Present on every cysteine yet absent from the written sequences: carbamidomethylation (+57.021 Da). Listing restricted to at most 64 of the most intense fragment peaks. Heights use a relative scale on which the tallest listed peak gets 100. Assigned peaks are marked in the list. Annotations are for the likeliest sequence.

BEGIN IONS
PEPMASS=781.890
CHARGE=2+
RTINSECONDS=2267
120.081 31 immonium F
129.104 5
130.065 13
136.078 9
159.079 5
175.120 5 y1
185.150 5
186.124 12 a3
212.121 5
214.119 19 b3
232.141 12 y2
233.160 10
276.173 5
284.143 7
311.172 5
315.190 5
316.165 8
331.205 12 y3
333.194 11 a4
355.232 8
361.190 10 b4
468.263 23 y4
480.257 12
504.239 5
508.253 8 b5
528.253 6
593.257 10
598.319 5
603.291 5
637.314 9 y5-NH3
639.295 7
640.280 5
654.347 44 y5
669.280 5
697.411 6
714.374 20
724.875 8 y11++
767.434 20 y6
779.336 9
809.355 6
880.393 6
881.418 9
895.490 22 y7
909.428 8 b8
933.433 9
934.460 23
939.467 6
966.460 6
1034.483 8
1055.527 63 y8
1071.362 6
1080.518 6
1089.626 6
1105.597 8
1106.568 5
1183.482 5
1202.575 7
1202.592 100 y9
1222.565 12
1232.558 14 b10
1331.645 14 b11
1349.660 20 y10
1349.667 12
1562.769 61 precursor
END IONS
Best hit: GGVFFCQIWHVGR
How sure: confident
Other possibilities: -
Matched intensity: 62% | Cleavages seen: 11 of 12 | Source protein: 12-oxophytodienoate reductase 2-like (E6C27_scaffold485G00730, A0A5A7VPK0) | Protein positions: 102-114 | Organism: Cucumis melo | Neutral mass: 1561.765 Da

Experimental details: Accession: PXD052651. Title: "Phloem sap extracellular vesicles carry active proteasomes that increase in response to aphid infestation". Taxon: Cucumis melo var. momordica. Experimental condition: material: phloem sap extracellular vesicles. Digestion was done with trypsin. The instrument was TripleTOF 5600.